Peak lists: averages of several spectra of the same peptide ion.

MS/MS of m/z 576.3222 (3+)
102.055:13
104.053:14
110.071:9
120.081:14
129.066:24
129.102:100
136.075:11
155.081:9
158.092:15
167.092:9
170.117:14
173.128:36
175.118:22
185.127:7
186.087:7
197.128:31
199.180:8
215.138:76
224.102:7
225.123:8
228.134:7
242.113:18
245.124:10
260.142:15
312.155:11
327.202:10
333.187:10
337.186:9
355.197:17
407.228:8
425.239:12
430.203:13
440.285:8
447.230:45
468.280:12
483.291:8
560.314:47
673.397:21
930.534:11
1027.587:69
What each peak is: 175.118 -> y1; 333.187 -> y3; 447.230 -> y4; 560.314 -> y5; 673.397 -> y6; 930.534 -> y9; 1027.587 -> y10; 225.123 -> b2; 312.155 -> b3; 425.239 -> b4; 158.092 -> y1-NH3; 245.124 -> y2-NH3; 430.203 -> y4-NH3; 407.228 -> b4-H2O; 197.128 -> a2; 155.081 -> int PG; 186.087 -> int NA; 224.102 -> int PGS-H2O; 228.134 -> int IN; 242.113 -> int PGS; 355.197 -> int PGSL; 468.280 -> int PGSLL; 104.053 -> M immonium
Potential peptides:
- E(pyro)ISLM(ox)KPGSLLINASR: secure
Formula: C75H131N21O23S; Calculated mass: 1725.9447 Da; Explained intensity: 53%; Cleavages seen: 10 of 15; Protein's organism: Escherichia coli; Stretches of unproven order: E1-I2, M5-K6, G8-L10, A14-S15

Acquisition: Biological source: Escherichia coli. The spectra were recorded with HCD fragmentation.